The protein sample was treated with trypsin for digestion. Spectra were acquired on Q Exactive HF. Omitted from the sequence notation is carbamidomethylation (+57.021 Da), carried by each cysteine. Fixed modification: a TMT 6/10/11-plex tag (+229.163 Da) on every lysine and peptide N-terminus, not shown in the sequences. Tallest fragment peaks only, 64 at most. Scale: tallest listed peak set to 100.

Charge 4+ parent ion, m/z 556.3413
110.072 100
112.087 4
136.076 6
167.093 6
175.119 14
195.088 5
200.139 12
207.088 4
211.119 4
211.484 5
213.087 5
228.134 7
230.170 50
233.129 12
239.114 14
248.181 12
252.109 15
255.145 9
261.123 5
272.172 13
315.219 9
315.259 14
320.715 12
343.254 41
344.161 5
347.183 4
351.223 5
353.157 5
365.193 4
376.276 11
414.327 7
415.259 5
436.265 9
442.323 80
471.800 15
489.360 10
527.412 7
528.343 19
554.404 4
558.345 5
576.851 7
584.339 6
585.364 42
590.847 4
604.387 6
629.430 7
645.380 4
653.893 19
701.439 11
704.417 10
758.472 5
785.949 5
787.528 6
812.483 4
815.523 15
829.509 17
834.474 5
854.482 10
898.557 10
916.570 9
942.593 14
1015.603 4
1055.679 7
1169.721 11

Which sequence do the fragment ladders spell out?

The precursor at m/z 556.3413, charge 4+, has a neutral mass of 2221.336 Da.

y series, reading in from the C-terminus, initial value water plus a proton (19.018):
y1 175.119: +156.101 = R
y2 272.172: +97.053 = P
y3 629.430: +357.258 = K(+229.16)
y4 758.472: +129.042 = E
y5 829.509: +71.037 = A
y6 942.593: +113.084 = L/I
y7 1055.679: +113.086 = L/I
y8 1169.721: +114.042 = N
End of the y ladder to MH+: 1052.62 = unidentified residues

b ladder, read from the N-terminal end, beginning with a proton (1.007):
b1 343.254: +342.247 = L/I with the terminal +229.16
b2 442.323: +99.069 = V
b(n) 815.523: +373.200 = unidentified residues
b(n) 916.570: +101.047 = T

From b 916.570, y 1169.721 and the neutral mass: 137.06 = H

Together the steps give LV[373.200 Da]THNLLAEKPR, with each open stretch written as its mass. Mass does not tell L from I, so L stands for either.

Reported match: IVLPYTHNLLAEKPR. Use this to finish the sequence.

LPY weighs 373.200, for the gap of 373.200.
The peptide's calculated mass is 2221.335 Da.

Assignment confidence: 99%
Fragment assignments: 175.119 y1+, 272.172 y2+, 629.430 y3+, 315.219 y3++, 758.472 y4+, 829.509 y5+, 415.259 y5++, 942.593 y6+, 471.800 y6++, 1055.679 y7+, 528.343 y7++, 1169.721 y8+, 585.364 y8++, 653.893 y9++, 436.265 y9+++, 704.417 y10++, 785.949 y11++, 834.474 y12++, 343.254 b1+, 442.323 b2+, 815.523 b5+, 916.570 b6+, 584.339 b8++, 255.145 y2-NH3+, 812.483 y5-NH3+, 576.851 y8-NH3++, 645.380 y9-NH3++, 898.557 b6-H2O+, 315.259 a1+, 414.327 a2+, 527.412 a3+, 787.528 a5+, 200.139 int NL-CO, 211.119 int TH-CO, 228.134 int NL, 233.129 int PY-CO, 239.114 int TH, 252.109 int HN, 261.123 int PY, 353.157 int THN, 365.193 int HNL, 558.345 int AEK, 110.072 immonium H, 112.087 immonium R-NH3, 136.076 immonium Y, 230.170 whole tag